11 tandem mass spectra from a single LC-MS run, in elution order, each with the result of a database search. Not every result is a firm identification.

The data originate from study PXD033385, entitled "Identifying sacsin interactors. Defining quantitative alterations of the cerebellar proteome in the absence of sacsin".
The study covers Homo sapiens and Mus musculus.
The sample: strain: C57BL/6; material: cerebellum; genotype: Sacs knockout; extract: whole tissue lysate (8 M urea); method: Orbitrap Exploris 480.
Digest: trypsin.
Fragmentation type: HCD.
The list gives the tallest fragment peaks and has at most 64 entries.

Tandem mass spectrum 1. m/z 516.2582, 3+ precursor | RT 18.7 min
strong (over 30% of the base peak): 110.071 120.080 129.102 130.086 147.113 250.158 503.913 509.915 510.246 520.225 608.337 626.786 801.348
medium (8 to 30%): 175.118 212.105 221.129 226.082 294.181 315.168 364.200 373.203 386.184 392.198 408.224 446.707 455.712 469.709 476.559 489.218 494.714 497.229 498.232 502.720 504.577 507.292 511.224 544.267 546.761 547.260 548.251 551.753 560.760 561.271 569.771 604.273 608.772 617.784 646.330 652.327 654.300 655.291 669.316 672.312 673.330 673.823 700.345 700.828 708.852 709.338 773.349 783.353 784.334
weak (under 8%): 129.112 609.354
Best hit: ENQRGSEHTVNFK isolated at M+1, probability 90%
Intensity explained: 64%; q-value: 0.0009
Interpreted peaks:
ion	m/z
imm H	110.07
imm F	120.08
y1-H2O+	129.10
imm R	129.11
y1-NH3+	130.09
y1+	147.11
b2-H2O+	226.08
y2+	294.18
int TVN	315.17
y6-H2O++	364.20
y6++	373.20
y3+	408.22
b8++	469.71
y4+	507.29
prec-H2O+++	509.92
prec-NH3+++	510.25
b4-NH3+	511.22
b9++	520.23
b10-H2O++	560.76
b10++	569.77
y5+	608.34
b11-H2O++	617.78
b11++	626.79
b6-H2O+	654.30
y12-NH3++	700.35
y12++	708.85
a7+	773.35
b7+	801.35

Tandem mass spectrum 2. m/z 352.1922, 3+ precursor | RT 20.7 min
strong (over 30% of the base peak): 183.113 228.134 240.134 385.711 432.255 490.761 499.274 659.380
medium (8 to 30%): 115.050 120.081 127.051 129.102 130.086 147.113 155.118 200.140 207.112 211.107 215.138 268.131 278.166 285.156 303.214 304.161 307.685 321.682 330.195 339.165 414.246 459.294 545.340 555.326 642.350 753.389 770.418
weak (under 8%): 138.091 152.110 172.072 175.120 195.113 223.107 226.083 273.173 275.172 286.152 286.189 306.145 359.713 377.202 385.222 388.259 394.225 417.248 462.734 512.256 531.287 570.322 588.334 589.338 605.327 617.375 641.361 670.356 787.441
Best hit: unidentified

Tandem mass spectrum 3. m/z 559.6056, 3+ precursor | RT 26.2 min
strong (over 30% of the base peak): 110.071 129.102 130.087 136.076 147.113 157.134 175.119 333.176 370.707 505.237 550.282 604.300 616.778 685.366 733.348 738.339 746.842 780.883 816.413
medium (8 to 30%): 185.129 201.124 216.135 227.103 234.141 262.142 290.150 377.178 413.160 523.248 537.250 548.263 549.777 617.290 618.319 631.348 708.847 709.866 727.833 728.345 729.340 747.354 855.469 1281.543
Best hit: ALSRQEMQEVQSS[+27.9949]R, probability 65%; or ALSRQEMQEVQS[+27.9949]SR, probability 25%
Same sequence; the site is what is uncertain.
Interpreted peaks (top candidate):
ion	m/z
a2+	157.13
y1+	175.12
b2+	185.13
y2+	290.15
y3+	377.18
y4+	505.24
b9++	537.25
y5+	604.30
b6+	685.37
y6+	733.35
y12-NH3++	738.34
y12++	746.84
b7+	816.41

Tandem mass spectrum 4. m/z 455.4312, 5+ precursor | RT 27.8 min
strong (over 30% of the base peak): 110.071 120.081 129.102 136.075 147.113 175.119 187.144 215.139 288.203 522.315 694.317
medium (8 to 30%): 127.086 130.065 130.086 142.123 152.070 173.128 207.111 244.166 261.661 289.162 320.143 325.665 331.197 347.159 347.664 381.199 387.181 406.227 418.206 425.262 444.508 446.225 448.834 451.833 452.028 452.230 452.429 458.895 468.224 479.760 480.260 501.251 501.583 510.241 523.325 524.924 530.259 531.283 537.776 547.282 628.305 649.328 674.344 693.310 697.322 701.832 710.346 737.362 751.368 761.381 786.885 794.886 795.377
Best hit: no reliable match

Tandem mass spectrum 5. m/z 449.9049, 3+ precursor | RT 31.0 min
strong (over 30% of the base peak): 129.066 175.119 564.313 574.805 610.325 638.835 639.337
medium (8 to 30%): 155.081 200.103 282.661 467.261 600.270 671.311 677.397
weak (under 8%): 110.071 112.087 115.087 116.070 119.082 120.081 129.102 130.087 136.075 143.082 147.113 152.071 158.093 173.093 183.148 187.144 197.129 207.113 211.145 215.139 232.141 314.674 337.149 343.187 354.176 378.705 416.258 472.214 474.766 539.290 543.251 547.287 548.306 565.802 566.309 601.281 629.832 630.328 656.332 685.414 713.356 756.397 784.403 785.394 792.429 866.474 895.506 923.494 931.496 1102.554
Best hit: unidentified

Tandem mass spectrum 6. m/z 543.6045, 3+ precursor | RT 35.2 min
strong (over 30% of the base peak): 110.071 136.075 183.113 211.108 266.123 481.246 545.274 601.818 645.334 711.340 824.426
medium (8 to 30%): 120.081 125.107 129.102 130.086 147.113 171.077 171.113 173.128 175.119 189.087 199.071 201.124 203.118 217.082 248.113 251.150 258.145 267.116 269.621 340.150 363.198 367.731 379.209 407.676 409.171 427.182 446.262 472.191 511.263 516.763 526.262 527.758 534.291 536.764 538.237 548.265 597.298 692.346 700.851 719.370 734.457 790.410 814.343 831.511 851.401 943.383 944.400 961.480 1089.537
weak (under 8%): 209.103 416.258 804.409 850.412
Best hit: [-18.0106]-EVESIGAHLNAYSTR, probability 70%
Interpreted peaks:
ion	m/z
imm H	110.07
imm Y	136.08
int ST-H2O	171.08
int IG	171.11
int SI-CO	173.13
y1+	175.12
a2+	183.11
int ST	189.09
int ES-H2O	199.07
int SI	201.12
int AH	209.10
b2+	211.11
int ES	217.08
int HL	251.15
int SIG	258.15
int GAH	266.12
b3+	340.15
y3+	363.20
int IGAH	379.21
b4-H2O+	409.17
b4+	427.18
y8++	481.25
b10++	516.76
y4+	526.26
y10-NH3++	536.76
y10++	545.27
y11++	601.82
y12++	645.33
y13-H2O++	700.85
y6+	711.34
y7+	824.43
y8+	961.48
y10+	1089.54

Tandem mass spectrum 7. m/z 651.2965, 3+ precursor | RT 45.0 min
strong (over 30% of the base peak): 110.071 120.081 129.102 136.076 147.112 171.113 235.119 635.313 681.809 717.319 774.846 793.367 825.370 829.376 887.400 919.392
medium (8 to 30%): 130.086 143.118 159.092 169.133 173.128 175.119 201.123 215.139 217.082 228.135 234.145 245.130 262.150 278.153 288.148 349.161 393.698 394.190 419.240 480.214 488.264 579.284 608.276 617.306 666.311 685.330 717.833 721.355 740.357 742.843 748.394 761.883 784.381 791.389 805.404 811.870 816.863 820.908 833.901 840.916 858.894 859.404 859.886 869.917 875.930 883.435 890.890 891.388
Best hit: LGMTDAFGGRADFSGM[+15.9949]SSK isolated at M+1, probability 99%
Intensity explained: 45%; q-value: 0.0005
Interpreted peaks:
ion	m/z
imm F	120.08
y1-H2O+	129.10
y1-NH3+	130.09
a2+	143.12
y1+	147.11
b2+	171.11
y2+	234.15
y12++	608.28
y13++	681.81
y14-CH4SO++	685.33
y14++	717.32
y15-CH4SO++	742.84
y15++	774.85
b8+	793.37
y16-NH3++	816.86
y16++	825.37
y18-CH4SO++	887.40
y17++	890.89
y17++ M+1	891.39
y18++	919.39

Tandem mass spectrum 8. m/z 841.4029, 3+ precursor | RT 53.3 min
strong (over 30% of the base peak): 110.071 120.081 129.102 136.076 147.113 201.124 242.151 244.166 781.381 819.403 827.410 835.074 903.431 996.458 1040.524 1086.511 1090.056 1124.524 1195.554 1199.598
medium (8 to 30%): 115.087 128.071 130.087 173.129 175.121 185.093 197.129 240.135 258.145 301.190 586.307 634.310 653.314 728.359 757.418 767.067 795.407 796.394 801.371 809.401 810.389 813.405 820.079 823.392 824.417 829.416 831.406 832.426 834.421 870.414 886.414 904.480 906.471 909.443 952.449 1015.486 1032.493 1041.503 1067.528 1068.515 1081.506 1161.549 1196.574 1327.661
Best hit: LSELDDRADALQAGASQFETS[+27.9949]AAK, probability 60%; or LSELDDRADALQAGASQFET[+27.9949]SAAK, probability 30%
Same sequence; the site is what is uncertain.
Interpreted peaks (top candidate):
ion	m/z
imm F	120.08
y1-H2O+	129.10
y1-NH3+	130.09
y1+	147.11
a2+	173.13
b2+	201.12
y6+	634.31
y13-H2O++	653.31
b14++	728.36
y7+	781.38
b7+	829.42
y8+	909.44
y9+	996.46
b9+	1015.49
b10-H2O+	1068.52
b10+	1086.51
y11+	1124.52
y22++	1161.55
y12+	1195.55
b11+	1199.60
b12+	1327.66

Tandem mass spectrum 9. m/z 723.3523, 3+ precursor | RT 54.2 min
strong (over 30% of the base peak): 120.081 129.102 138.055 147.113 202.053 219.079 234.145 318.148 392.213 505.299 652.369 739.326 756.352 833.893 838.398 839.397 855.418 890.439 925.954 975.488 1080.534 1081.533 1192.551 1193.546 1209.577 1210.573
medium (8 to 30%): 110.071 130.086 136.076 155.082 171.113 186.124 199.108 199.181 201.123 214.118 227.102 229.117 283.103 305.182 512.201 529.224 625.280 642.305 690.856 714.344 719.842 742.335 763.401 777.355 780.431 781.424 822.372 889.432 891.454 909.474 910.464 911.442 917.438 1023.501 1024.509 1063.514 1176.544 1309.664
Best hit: AM[+15.9949]VALIDVFH[+15.9949]QYSGREGDK, probability 30%
Interpreted peaks:
ion	m/z
imm H	110.07
imm F	120.08
y1-H2O+	129.10
y1-NH3+	130.09
imm Y	136.08
y1+	147.11
b2-CH4SO+	155.08
b2+	219.08
b3+	318.15
y12++	719.84
y13++	777.36
y14++	833.89
y15++	890.44
y16-NH3++	917.44
y16++	925.95
y17++	975.49

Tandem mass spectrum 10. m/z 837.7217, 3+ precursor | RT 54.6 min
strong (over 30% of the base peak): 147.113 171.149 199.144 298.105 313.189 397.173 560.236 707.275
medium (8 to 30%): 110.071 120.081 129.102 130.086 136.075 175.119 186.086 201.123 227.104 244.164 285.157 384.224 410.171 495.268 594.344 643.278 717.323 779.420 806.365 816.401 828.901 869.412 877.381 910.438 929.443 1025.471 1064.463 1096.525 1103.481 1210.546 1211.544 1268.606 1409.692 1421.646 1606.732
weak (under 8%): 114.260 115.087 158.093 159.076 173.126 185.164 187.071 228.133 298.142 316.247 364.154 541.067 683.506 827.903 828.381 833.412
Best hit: VVNAPIFHVNSDDPEAVM[+15.9949]YVC[+47.9847]K, probability 40%
Interpreted peaks:
ion	m/z
imm H	110.07
imm F	120.08
y1-H2O+	129.10
y1-NH3+	130.09
imm Y	136.08
y1+	147.11
int NA-CO	158.09
a2+	171.15
int NA	186.09
b2+	199.14
int PE	227.10
int VNA	285.16
y2+	298.11
int PEA	298.14
b3+	313.19
b4+	384.22
y3+	397.17
int VM[+15.9949]Y	410.17
int PIFH	495.27
y4+	560.24
int PIFHV	594.34
y5-CH4SO+	643.28
y5+	707.28
y7+	877.38
y18++	1064.46
y9+	1103.48

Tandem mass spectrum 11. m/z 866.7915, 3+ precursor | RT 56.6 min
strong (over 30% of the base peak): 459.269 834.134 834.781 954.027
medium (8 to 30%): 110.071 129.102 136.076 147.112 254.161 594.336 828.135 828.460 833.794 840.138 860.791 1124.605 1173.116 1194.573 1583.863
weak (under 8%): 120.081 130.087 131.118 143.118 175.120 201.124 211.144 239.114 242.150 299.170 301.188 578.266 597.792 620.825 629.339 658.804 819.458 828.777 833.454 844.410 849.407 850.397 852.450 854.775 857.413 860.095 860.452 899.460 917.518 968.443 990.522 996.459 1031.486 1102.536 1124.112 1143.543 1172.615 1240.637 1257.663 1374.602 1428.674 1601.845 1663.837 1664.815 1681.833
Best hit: RPGTLS[+79.9663]PQPLLTPQDPAALSFRR, probability 75%; or RPGT[+79.9663]LSPQPLLTPQDPAALSFRR, probability 10%
Same sequence; the site is what is uncertain.
Source protein: Purkinje cell protein 2 (Pcp2, P12660); Protein's organism: Mus musculus
Interpreted peaks (top candidate):
ion	m/z
imm F	120.08
y1+	175.12
int LS	201.12
int PL	211.14
b2+	254.16
y8++	459.27
b6-H3PO4+	594.34
b11++	620.83
y11++	629.34
b8-H3PO4+	819.46
prec-H3PO4+++	834.13
prec-H2O+++	860.79
y8+	917.52
y17++	954.03
b9-H2O+	996.46
y21-H3PO4++	1124.11
y21-H3PO4++ M+1	1124.61
y21++	1173.12
b11+	1240.64
y11+	1257.66
b15-H3PO4+	1583.86
b15-H2O+	1663.84
b15-NH3+	1664.82
b15+	1681.83